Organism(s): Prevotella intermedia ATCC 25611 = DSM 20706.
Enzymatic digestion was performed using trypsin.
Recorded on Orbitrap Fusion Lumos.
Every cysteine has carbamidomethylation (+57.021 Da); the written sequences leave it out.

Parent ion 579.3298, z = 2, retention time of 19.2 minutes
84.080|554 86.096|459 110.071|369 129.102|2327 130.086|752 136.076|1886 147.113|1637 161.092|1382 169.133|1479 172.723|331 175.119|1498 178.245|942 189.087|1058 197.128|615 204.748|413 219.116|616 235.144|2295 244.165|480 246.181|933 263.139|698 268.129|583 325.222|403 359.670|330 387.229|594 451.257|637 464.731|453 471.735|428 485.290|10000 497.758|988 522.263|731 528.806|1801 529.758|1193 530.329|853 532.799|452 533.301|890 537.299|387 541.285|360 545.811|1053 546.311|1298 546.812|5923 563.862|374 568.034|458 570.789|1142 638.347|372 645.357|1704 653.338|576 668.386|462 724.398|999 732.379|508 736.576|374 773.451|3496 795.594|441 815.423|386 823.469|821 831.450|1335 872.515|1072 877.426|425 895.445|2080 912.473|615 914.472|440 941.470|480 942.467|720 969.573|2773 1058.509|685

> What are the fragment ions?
[(485.290, "y9^2"), (773.451, "y7"), (969.573, "y9"), (129.102, "y1-18"), (895.445, "b9-17"), (528.806, "y10^2"), (645.357, "y6"), (147.113, "y1"), (169.133, "internal PV-28"), (161.092, "a2"), (872.515, "y8"), (189.087, "b2"), (497.758, "b10-17^2"), (246.181, "y2"), (530.329, "y5"), (130.086, "y1-17"), (197.128, "internal PV"), (912.473, "b9"), (387.229, "y7^2"), (268.129, "b3-18"), (84.080, "K-17 immonium"), (325.222, "internal PVK")]

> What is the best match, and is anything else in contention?
TSPVKDGQVVK, secure

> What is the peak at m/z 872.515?
The peak at m/z 872.515 is assigned to y8, which represents the last 8 residues (VKDGQVVK), charge 1+.